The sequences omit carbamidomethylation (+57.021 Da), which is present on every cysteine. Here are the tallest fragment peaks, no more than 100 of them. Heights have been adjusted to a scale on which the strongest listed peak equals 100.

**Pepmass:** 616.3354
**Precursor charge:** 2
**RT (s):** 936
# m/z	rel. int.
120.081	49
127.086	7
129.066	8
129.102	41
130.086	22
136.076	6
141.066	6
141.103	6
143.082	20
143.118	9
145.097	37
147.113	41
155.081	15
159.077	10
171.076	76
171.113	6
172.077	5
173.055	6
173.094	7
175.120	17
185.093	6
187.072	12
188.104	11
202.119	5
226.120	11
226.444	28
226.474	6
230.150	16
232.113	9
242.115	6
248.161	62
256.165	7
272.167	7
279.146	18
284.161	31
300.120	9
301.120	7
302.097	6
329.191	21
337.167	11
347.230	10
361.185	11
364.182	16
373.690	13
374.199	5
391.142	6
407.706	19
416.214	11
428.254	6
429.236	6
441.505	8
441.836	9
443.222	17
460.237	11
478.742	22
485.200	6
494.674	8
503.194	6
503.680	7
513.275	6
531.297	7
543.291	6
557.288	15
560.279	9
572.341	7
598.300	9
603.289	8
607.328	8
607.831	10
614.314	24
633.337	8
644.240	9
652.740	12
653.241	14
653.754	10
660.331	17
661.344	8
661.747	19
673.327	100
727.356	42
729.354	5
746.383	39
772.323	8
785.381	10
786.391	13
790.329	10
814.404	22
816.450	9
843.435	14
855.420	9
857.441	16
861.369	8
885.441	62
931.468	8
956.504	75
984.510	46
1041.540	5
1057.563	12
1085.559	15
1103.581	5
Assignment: CVRPFPGAVTK
Conf.: near certain, 99%
PTMs: only the fixed ones
Theoretical neutral mass: 1230.6543 Da
Explained intensity: 32%
Bonds covered: 5 of 10
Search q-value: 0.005
Order not shown by the fragments: C1-F5, P6-G7
Fragment assignments: 147.113 is y1; 248.161 is y2; 347.230 is y3; 572.341 is y6; 660.331 is b5; 814.404 is b7; 407.706 is b7^2+; 885.441 is b8; 443.222 is b8^2+; 984.510 is b9; 1085.559 is b10; 129.102 is y1-H2O; 130.086 is y1-NH3; 230.150 is y2-H2O; 232.113 is a2; 857.441 is a8; 1057.563 is a10; 607.328 is precursor-H2O^2+; 226.120 is PGA internal; 120.081 is imm. F; 607.831 is precursor-H2O^2+ iso1

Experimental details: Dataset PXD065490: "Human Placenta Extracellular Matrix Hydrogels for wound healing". Sample from Homo sapiens. Recorded for this sample: material: decellularized placental extracellular matrix. The protease used was trypsin. Spectra from Orbitrap Exploris 480.